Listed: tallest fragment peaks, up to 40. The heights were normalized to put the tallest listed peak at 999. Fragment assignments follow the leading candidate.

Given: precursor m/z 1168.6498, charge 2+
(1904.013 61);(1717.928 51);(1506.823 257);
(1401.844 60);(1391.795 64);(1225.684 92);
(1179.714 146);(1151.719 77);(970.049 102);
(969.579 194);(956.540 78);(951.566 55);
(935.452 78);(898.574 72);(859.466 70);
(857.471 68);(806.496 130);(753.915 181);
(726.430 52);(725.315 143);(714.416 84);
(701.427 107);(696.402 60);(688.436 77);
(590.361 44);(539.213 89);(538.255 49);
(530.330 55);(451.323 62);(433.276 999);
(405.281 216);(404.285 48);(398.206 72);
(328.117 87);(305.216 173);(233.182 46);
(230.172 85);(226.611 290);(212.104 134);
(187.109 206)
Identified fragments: 187.11 [y2], 398.21 [y4], 725.32 [y7], 935.45 [y9], 1904.01 [y16], 433.28 [b1], 530.33 [b2], 714.42 [b4], 1401.84 [b8], 701.43 [b8^2], 806.50 [b10^2], 970.05 [b13^2], 696.40 [b4-H2O], 405.28 [a1], 212.10 [internal PN], 328.12 [internal PDD], 538.26 [internal PLPDD], 539.21 [internal PDDPN], 688.44 [internal PASK(+304.21)], 898.57 [internal PASK(+304.21)PL], 305.22 [intact tag]
Call: (+304.21)-QPPSPASK(+304.21)PLPDDPNPA, 90%
Calculated mass: 2335.2669 Da; Precursor error: +7.8 ppm; Bond coverage: 7 of 16; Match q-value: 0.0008; Source protein: NF-kappa-B inhibitor beta (Nfkbib, Q60778); Protein positions: 343-359; Organism: Mus musculus; Observed mass: 2335.285 Da; Order taken from the database: P3-S4, P5-K8, P9-L10, P11-D13, P14-N15, P16-A17

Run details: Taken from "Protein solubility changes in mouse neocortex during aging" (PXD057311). Species: Mus musculus. Sample details: run type: fraction series; material: neocortex; fraction: basic pH fraction 64. The protein sample was treated with trypsin for digestion. Acquisition details: instrument Orbitrap Exploris 480, fragmentation HCD.